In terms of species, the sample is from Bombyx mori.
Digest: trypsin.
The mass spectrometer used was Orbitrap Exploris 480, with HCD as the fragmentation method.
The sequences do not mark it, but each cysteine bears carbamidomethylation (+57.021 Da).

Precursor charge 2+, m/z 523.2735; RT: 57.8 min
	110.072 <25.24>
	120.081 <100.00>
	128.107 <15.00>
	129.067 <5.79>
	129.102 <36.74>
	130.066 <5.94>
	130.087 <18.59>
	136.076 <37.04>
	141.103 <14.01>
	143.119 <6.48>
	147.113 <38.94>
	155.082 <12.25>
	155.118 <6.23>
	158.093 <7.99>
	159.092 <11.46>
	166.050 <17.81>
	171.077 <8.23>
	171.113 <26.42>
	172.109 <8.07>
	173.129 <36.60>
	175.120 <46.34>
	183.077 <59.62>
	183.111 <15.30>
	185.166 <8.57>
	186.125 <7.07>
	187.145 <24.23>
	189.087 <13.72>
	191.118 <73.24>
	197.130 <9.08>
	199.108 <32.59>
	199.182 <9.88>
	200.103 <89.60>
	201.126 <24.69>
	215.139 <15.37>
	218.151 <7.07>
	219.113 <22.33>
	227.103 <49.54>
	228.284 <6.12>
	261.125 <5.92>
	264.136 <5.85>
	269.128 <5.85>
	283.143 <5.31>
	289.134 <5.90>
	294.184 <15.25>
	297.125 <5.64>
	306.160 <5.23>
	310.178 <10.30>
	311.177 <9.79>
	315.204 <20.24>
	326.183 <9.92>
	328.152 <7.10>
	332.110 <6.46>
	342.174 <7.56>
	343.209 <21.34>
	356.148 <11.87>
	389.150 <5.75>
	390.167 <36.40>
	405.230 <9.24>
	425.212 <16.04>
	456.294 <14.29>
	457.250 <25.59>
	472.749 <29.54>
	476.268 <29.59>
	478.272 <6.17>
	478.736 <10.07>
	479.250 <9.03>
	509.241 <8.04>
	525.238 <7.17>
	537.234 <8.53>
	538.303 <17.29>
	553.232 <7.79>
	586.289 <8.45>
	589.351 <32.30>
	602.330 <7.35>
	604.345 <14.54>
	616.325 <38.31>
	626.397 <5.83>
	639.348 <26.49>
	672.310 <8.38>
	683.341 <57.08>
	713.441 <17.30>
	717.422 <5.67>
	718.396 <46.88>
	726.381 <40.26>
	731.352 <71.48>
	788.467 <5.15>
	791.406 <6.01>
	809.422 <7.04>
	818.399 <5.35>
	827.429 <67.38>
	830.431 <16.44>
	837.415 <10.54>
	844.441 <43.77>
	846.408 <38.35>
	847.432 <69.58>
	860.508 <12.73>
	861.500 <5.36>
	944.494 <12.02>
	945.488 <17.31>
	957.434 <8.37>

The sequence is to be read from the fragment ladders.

Precursor neutral mass is 1044.532 Da (m/z 523.2735, charge state 2+).

y ladder (C-terminus first), start = water + proton (19.018):
y1 175.120: +156.102 = R
y2 306.160: +131.040 = M
y3 405.230: +99.070 = V
y4 476.268: +71.038 = A
y5 589.351: +113.083 = L/I
y6 718.396: +129.045 = E
y7 847.432: +129.036 = E
y8 944.494: +97.062 = P
Remainder from the last y ion to MH+: 101.05 = T

b series (read from the N-terminus; start 1.007, a proton):
b2 199.108: +198.101 = possibly P + T
b3 328.152: +129.044 = E

TPEEIAVMR is the matched peptide, and its calculated mass is 1044.527 Da. The ladders do not distinguish L from I.

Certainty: high
Interpreted peaks: y1-NH3 158.093, a2 171.113, y1 175.120, b2 199.108, y2-NH3 289.134, y2 306.160, b3 328.152, y3 405.230, y8^2 472.749, y4 476.268, y5 589.351, y6 718.396, y7 847.432, y8 944.494